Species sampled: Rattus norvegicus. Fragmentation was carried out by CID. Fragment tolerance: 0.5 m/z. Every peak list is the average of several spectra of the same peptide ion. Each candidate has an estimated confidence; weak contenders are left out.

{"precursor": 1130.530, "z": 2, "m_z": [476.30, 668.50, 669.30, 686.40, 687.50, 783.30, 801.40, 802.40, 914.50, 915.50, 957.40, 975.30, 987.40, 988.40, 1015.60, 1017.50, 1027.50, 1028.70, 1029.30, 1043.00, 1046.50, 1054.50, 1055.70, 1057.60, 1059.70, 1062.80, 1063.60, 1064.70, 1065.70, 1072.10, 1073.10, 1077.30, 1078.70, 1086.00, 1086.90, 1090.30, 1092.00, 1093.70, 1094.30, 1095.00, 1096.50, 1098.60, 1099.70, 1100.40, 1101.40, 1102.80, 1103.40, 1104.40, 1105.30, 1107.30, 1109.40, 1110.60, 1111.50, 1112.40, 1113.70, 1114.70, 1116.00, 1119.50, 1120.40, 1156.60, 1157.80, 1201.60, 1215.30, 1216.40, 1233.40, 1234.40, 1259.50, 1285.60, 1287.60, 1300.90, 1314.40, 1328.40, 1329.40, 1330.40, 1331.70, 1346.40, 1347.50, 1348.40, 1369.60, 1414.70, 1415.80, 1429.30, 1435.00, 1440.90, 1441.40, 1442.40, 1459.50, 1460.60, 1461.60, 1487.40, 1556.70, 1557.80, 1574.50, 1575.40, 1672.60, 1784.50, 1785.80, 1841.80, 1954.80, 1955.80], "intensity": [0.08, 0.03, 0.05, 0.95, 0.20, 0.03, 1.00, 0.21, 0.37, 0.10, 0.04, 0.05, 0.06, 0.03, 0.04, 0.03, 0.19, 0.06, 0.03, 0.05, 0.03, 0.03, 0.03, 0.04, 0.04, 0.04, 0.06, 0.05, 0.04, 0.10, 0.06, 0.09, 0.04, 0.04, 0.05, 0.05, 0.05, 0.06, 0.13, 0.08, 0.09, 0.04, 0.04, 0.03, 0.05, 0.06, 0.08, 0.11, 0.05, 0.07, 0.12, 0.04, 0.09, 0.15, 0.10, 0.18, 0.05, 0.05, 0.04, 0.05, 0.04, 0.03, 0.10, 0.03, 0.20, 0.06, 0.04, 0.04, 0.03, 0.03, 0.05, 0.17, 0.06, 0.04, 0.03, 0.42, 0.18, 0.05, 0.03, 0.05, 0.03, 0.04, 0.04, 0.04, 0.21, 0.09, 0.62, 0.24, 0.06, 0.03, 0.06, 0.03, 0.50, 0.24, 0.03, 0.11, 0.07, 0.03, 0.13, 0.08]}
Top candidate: SLEEEEEEEEILDPLGIMR
ID confidence: 99%
Chemical formula: C95H154N22O39S
Bond coverage: 11 of 18
Order taken from the database: S1-E5, P14-L15, M18-R19
Labelled peaks:
801.40 → y7
686.40 → y6
1459.50 → b12
1574.50 → b13
1346.40 → b11
914.50 → y8
1575.40 → b13 iso1
1460.60 → b12 iso1
802.40 → y7 iso1
1441.40 → b12-H2O
687.50 → y6 iso1
1233.40 → b10
1027.50 → y9
1347.50 → b11 iso1
1328.40 → b11-H2O
1954.80 → b17
1104.40 → b9
915.50 → y8 iso1
1215.30 → b10-H2O
1442.40 → b12-H2O iso1
1955.80 → b17 iso1
476.30 → y4
1028.70 → y9 iso1
1234.40 → b10 iso1
1556.70 → b13-H2O
1329.40 → b11-H2O iso1
669.30 → y6-NH3
1105.30 → b9 iso1
1414.70 → y12
975.30 → b8
1156.60 → y10
1285.60 → y11
1415.80 → y12 iso1
1557.80 → b13-H2O iso1
783.30 → y7-H2O
1841.80 → b16
1216.40 → b10-H2O iso1
1672.60 → y14